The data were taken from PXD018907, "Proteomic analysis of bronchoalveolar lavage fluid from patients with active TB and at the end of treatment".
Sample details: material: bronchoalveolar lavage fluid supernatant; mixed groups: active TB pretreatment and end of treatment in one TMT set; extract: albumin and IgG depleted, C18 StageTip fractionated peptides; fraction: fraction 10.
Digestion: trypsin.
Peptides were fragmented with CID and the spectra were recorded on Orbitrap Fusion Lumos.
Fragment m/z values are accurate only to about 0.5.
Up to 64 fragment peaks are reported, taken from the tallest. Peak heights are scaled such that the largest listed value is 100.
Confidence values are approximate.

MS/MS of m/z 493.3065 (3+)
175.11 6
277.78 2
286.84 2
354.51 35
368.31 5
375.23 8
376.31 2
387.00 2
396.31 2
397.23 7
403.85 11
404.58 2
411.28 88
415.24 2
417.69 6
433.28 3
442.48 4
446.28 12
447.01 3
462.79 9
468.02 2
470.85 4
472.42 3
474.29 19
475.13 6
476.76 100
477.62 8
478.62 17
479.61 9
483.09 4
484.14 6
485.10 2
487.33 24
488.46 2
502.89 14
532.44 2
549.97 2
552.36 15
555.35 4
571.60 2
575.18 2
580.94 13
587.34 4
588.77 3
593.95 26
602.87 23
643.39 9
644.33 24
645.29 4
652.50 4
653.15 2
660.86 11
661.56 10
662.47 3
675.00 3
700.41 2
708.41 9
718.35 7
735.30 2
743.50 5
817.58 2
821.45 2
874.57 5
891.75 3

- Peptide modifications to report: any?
  Yes, it is modified: a TMT 6/10/11-plex tag on the N-terminus.

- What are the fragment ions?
  175.11 (y1), 375.23 (y3), 474.29 (y4), 587.34 (y5), 644.33 (y6), 743.50 (y7), 735.30 (b4), 446.28 (b6 2+), 502.89 (b7 2+), 552.36 (b8 2+), 602.87 (b9 2+), 652.50 (b10 2+), 555.35 (b3-NH3), 593.95 (b9-H2O 2+), 643.39 (b10-H2O 2+), 487.33 (precursor-H2O 3+), 376.31 (y3 13C), 475.13 (y4 13C), 645.29 (y6 13C)

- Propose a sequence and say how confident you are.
  * [TMT6plex]-RVSYVGLVTVR: confident